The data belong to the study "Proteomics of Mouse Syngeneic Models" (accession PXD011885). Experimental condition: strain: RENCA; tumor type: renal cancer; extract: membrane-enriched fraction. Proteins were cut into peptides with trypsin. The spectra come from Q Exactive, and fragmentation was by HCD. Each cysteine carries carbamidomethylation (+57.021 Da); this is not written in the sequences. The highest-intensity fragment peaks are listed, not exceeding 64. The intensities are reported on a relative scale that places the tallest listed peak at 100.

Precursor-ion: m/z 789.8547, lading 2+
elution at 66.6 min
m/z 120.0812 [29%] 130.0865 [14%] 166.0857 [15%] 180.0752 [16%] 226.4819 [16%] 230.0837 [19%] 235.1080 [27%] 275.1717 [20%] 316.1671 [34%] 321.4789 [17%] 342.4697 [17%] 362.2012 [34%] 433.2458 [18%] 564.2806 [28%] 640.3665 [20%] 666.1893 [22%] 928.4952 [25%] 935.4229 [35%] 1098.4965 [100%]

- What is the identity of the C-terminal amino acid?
  Lysine, i.e. K.

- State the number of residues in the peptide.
  Length: 13 residues.

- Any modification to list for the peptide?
  Yes, modified as follows: oxidation on M4.

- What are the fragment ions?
  120.0812 is F immonium; 130.0865 is y_1-NH3; 235.1080 is b_2; 275.1717 is y_2; 316.1671 is b_3-H2O; 362.2012 is y_3; 433.2458 is y_4; 564.2806 is y_5; 935.4229 is y_8; 1098.4965 is y_9

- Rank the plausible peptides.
  FSVM[Oxidation]YNEQMASQK (very high)

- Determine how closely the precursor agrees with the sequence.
  From the calculated m/z, 789.8500, an error of +6.0 ppm follows.

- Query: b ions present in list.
  b2.

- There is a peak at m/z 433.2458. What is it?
  m/z 433.2458 = y_4; the last 4 residues (ASQK), charge 1+.

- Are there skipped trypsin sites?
  It has none.